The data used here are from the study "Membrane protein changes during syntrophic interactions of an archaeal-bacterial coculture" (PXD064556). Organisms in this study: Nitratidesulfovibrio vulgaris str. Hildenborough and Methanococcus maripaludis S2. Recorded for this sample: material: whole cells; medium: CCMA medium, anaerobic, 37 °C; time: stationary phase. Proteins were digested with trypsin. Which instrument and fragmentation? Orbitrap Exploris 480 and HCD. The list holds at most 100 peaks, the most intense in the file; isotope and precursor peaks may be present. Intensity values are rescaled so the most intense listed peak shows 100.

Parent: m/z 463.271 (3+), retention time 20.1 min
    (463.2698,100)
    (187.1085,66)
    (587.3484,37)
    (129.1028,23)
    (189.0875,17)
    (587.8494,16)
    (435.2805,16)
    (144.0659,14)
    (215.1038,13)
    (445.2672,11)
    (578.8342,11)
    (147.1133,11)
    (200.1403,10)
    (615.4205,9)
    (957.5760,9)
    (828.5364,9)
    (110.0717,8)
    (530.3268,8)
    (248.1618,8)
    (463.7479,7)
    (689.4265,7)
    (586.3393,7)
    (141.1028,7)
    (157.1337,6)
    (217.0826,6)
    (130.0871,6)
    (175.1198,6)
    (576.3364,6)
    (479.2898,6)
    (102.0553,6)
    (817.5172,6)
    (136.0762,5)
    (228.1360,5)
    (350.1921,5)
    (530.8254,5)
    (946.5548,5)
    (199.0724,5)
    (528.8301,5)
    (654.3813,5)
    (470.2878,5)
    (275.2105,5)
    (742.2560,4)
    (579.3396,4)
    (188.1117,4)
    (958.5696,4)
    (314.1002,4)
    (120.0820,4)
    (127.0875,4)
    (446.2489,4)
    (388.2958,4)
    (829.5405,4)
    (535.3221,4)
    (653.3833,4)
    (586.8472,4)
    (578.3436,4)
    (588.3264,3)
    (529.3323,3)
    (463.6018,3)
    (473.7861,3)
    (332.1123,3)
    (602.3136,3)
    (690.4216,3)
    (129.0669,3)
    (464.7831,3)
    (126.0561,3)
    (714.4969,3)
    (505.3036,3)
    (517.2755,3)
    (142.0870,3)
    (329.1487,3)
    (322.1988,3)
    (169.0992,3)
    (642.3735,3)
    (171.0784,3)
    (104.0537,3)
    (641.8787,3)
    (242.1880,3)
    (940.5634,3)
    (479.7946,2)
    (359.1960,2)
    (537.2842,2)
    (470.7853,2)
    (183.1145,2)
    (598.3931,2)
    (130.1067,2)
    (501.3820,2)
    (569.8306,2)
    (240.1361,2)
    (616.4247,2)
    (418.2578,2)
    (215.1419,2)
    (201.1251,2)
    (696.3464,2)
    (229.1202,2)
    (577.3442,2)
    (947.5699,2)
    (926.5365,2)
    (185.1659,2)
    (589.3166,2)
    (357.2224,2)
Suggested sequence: DVNLEKLAKETK
Chance of being right: 0.90
Molecular formula: C60H106N16O21 | Calculated mass: 1386.7718 Da | Matched intensity: 53% | Cleavages seen: 9 of 11 | Protein's organism: Methanococcus maripaludis | Precursor neutral mass: 1386.791 Da | Residues the ladder does not order: D1-V2, K9-E10
Peak annotations:
147.1133,y1
248.1618,y2
505.3036,y4
576.3364,y5
689.4265,y6
817.5172,y7
946.5548,y8
473.7861,y8++
530.3268,y9++
587.3484,y10++
215.1038,b2
329.1487,b3
350.1921,b6++
129.1028,y1-H2O
130.0871,y1-NH3
359.1960,y3-H2O
578.3436,y10-H2O++
578.8342,y10-NH3++
187.1085,a2
463.2698,p+++
102.0553,imm E
130.1067,y1-H2O iso1
188.1117,a2 iso1
463.6018,p+++ iso1
530.8254,y9++ iso1
577.3442,y5 iso1
579.3396,y10-NH3++ iso1
587.8494,y10++ iso1